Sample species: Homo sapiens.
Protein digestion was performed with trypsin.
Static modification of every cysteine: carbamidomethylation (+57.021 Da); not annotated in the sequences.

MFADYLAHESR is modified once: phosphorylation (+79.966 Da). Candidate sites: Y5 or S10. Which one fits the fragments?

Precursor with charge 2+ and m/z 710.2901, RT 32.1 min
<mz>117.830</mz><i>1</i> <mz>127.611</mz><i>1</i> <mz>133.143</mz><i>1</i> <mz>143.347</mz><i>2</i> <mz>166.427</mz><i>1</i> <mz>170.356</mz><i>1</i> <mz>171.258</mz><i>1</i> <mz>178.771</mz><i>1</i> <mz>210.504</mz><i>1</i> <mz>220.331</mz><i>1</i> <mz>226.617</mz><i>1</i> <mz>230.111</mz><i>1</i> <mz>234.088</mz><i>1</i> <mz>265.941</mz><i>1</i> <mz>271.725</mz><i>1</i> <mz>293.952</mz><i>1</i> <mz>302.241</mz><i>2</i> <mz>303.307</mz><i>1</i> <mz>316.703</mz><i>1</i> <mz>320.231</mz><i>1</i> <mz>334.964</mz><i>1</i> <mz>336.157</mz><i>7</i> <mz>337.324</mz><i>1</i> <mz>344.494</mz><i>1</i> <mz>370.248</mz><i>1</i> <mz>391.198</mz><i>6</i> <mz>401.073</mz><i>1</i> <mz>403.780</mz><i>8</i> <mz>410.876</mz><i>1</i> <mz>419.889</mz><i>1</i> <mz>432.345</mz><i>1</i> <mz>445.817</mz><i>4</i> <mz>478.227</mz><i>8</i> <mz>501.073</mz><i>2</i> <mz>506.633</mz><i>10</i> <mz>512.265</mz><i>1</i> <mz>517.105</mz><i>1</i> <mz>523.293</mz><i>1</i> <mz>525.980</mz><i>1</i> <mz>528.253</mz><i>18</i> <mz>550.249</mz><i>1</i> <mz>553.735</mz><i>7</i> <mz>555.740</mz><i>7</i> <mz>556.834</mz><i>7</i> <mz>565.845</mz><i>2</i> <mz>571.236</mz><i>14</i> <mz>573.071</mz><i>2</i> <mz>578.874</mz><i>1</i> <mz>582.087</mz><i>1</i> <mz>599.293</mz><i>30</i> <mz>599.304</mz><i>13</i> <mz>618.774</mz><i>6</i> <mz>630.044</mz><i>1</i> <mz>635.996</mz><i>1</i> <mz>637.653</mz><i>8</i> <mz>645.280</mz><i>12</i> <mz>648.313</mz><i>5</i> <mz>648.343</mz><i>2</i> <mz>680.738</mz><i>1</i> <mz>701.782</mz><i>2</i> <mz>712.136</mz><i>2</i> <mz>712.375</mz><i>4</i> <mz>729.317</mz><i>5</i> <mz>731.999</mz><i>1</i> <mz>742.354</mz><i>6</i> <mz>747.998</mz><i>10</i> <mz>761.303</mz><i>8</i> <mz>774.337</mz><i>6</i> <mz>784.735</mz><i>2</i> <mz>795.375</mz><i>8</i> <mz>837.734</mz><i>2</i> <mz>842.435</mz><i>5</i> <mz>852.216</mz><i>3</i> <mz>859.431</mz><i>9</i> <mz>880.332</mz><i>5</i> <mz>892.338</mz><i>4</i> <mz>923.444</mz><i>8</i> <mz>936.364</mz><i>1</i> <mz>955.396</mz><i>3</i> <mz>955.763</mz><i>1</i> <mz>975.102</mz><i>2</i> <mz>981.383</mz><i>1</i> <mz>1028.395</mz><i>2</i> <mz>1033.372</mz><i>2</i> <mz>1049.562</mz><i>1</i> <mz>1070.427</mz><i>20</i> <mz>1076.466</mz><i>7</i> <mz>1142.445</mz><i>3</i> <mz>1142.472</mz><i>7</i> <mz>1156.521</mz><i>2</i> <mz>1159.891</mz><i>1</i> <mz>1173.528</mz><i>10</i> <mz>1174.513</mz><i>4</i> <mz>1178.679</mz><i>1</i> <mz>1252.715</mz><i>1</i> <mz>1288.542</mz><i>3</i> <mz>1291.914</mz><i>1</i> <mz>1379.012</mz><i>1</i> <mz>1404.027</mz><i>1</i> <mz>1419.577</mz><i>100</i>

The position is Y5, as in MFADY(+79.97)LAHESR. Putting the modification on Y5 matches y3 at 391.198, y4 at 528.253 and y5 at 599.293; putting it on S10 does not.

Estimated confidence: 99%
Peak identities: 1419.577 (p), 599.293 (y5), 1070.427 (y8), 528.253 (y4), 571.236 (y9++), 391.198 (y3), 712.375 (y6), 892.338 (b7), 955.396 (y7), 1288.542 (y10), 701.782 (p-NH3++)